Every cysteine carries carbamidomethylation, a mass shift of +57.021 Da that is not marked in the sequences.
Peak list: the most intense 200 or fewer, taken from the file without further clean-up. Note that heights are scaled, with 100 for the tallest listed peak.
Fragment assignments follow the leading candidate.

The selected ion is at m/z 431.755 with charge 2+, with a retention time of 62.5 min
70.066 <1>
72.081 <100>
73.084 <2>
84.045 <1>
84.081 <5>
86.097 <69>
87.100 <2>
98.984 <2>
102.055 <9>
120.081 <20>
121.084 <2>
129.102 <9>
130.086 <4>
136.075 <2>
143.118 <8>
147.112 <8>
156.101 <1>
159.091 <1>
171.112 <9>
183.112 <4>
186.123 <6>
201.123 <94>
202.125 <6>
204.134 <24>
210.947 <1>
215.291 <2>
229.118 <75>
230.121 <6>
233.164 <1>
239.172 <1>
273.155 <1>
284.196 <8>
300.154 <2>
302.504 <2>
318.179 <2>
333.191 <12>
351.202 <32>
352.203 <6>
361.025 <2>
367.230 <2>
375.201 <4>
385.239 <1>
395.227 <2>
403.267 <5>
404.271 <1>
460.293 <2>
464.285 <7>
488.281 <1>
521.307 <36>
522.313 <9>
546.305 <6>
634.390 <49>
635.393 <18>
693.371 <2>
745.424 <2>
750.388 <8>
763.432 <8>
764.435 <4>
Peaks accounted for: 147.112 y1 +K, 204.134 y2 +G, 351.202 y3 +F, 464.285 y4 +L, 521.307 y5 +G, 634.390 y6 +I, 763.432 y7 +E, 229.118 b2 +VE, 129.102 y1-H2O, 130.086 y1-NH3, 186.123 y2-H2O, 333.191 y3-H2O, 745.424 y7-H2O, 201.123 a2, 143.118 int. IG-CO, 171.112 int. IG, 284.196 int. IGL, 300.154 int. EIG, 318.179 int. GLF, 375.201 int. GLFG, 72.081 V immonium, 84.045 E-H2O immonium, 84.081 K-NH3 immonium, 86.097 L/I immonium, 102.055 E immonium, 120.081 F immonium, 73.084 V immonium M+1, 87.100 L/I immonium M+1, 121.084 F immonium M+1, 202.125 a2 M+1, 230.121 b2 M+1, 352.203 y3 M+1, 522.313 y5 M+1, 635.393 y6 M+1, 764.435 y7 M+1
Top candidate: VEIGLFGK
Confidence: confident, 99%
Molecular formula: C41H67N9O11 | Bonds covered: 7 of 7 | Source protein: Peptidyl-prolyl cis-trans isomerase (A0A7M7GIP1) | Residues: 48-55 | Precursor neutral mass: 861.495 Da | Residues the ladder does not order: none

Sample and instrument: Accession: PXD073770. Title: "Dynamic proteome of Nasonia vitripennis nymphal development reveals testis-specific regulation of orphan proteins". Biological source: Nasonia vitripennis. Digest: trypsin. The instrument in this experiment was Q Exactive HF.